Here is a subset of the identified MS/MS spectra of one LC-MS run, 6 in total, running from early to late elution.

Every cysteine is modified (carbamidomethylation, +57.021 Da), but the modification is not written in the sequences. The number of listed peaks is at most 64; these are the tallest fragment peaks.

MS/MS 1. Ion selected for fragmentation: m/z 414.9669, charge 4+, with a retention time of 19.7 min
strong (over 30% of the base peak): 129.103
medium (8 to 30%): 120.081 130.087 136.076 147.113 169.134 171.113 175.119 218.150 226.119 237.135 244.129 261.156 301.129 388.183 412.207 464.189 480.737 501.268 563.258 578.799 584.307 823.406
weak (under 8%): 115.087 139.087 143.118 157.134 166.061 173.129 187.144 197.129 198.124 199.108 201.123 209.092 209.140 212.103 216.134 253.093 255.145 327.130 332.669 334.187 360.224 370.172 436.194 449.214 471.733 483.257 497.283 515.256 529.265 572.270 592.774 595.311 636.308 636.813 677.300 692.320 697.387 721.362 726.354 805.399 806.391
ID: LGSKDPVHPNDHVNK
Reliability: 99%
Other candidates: -
Cleavages seen: 11 of 14
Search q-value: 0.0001
Residues whose order the peaks leave open: S3-K4, P6-V7, N10-D11
Fragment annotation: 147.113 (y1), 261.156 (y2), 360.224 (y3), 497.283 (y4), 726.354 (y6), 823.406 (y7), 412.207 (y7 2+), 480.737 (y8 2+), 578.799 (y10 2+), 636.308 (y11 2+), 515.256 (y14 3+), 171.113 (b2), 501.268 (b5), 697.387 (b7), 129.103 (y1-H2O), 130.087 (y1-NH3), 244.129 (y2-NH3), 805.399 (y7-H2O), 471.733 (y8-H2O 2+), 483.257 (b5-H2O), 572.270 (b11-NH3 2+), 143.118 (a2), 327.130 (int. PND), 334.187 (int. PVH), 388.183 (int. GSKD), 449.214 (int. DPVH), 464.189 (int. HPND), 563.258 (int. PNDHV), 677.300 (int. PNDHVN), 636.813 (y11 2+ iso1)

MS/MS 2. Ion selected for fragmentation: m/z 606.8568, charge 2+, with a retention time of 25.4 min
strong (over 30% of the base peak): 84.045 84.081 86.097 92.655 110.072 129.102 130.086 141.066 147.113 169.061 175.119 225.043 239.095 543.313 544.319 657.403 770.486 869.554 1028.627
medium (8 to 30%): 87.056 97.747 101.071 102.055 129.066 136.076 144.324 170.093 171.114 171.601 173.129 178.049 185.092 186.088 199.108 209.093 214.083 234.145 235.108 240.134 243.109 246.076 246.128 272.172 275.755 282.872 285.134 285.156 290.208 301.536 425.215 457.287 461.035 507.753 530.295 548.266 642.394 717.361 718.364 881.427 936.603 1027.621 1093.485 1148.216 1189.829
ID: GQGTVLLSGPRK
Reliability: 99%
Other candidates: -
Cleavages seen: 8 of 11
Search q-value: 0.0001
Residues whose order the peaks leave open: G1-Q2, G9-R11
Fragment annotation: 147.113 (y1), 457.287 (y4), 544.319 (y5), 657.403 (y6), 770.486 (y7), 869.554 (y8), 1027.621 (y10), 186.088 (b2), 243.109 (b3), 129.102 (y1-H2O), 130.086 (y1-NH3), 169.061 (b2-NH3), 425.215 (b5-H2O), 84.045 (imm(Q-NH3)), 84.081 (imm(K-NH3)), 86.097 (imm(L/I)), 101.071 (imm(Q)), 1028.627 (y10 iso1)

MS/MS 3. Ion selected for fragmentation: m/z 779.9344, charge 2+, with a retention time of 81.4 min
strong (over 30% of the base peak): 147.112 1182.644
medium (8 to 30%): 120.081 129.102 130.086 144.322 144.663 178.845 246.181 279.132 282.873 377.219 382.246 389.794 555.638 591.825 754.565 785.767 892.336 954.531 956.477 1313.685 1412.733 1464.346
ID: LINRLQSEIDMVK
Reliability: 90%
Other candidates: -
Cleavages seen: 4 of 12
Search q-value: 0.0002
Residues whose order the peaks leave open: L1-E8, I9-D10
Fragment annotation: 147.112 (y1), 246.181 (y2), 377.219 (y3), 954.531 (b8), 1182.644 (b10), 591.825 (b10 2+), 1313.685 (b11), 129.102 (y1-H2O), 130.086 (y1-NH3)

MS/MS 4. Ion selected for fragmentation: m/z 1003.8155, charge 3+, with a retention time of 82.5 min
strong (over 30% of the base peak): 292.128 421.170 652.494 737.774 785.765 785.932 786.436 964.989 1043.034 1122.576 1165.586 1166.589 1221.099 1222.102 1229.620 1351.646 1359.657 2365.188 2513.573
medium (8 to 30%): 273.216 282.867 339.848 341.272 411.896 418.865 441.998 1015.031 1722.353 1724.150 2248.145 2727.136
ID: YQEMQSSAGVAGDDLRNTKNEIAELNR
Reliability: 90%
Other candidates: -
Cleavages seen: 7 of 26
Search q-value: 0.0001
Residues whose order the peaks leave open: Y1-Q2, S6-A8, G9-V10, A11-D14, L15-R27
Fragment annotation: 785.932 (y13 2+), 964.989 (y17 2+), 1043.034 (y19 2+), 1165.586 (y22 2+), 1229.620 (y23 2+), 1359.657 (y25 2+), 292.128 (b2), 421.170 (b3), 1221.099 (y23-NH3 2+), 786.436 (y13 2+ iso1)

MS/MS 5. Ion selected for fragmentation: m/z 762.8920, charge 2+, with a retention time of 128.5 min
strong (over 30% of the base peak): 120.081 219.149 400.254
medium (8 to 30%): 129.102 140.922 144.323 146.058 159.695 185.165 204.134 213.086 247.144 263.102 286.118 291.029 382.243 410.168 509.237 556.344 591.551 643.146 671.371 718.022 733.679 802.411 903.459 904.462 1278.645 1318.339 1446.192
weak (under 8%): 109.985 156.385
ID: VFFDITMDGVPVGK
Reliability: 99%
Other candidates: -
Cleavages seen: 8 of 13
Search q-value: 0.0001
Residues whose order the peaks leave open: V1-F2, F3-D4, G9-V10, P11-V12, G13-K14
Fragment annotation: 204.134 (y2), 400.254 (y4), 556.344 (y6), 671.371 (y7), 802.411 (y8), 903.459 (y9), 1278.645 (y12), 247.144 (b2), 509.237 (b4), 129.102 (y1-H2O), 382.243 (y4-H2O), 219.149 (a2), 263.102 (int. FD), 410.168 (int. FFD), 120.081 (imm(F)), 904.462 (y9 iso1)

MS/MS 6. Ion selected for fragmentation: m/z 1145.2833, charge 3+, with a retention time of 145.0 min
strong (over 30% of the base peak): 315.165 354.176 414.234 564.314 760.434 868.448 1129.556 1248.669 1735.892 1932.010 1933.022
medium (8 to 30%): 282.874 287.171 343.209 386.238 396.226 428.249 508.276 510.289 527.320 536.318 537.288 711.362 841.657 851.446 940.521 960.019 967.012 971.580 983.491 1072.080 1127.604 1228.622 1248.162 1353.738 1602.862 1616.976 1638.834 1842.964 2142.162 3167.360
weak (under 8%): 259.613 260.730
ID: SNLVISDPIPGAQPLPVPPELAVFMGSGLGHPAR
Reliability: 90%
Other candidates: -
Cleavages seen: 13 of 33
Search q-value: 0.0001
Residues whose order the peaks leave open: S1-L3, S6-I9, P10-Q13, P14-L15, P16-V17, P19-A22, F24-M25, G26-L29, G30-H31, P32-R34
Fragment annotation: 343.209 (y3), 537.288 (y5), 851.446 (y9), 1129.556 (y11), 1228.622 (y12), 1638.834 (y16), 1735.892 (y17), 868.448 (y17 2+), 1932.010 (y19), 2142.162 (y21), 1248.162 (y25 2+), 315.165 (b3), 414.234 (b4), 527.320 (b5), 396.226 (b4-H2O), 510.289 (b5-NH3), 711.362 (b7-H2O), 287.171 (a3), 386.238 (a4), 354.176 (int. PGAQ), 508.276 (int. PPELA), 564.314 (int. PIPGAQ), 1248.669 (y25 2+ iso1), 1933.022 (y19 iso1)

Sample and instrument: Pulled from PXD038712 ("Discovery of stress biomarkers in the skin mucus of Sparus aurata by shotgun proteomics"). The sample was obtained from Sparus aurata. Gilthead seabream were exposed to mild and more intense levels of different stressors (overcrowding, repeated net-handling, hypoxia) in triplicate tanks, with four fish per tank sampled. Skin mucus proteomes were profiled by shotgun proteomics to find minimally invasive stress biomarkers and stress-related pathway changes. Protease used: trypsin. MS instrument: Q Exactive.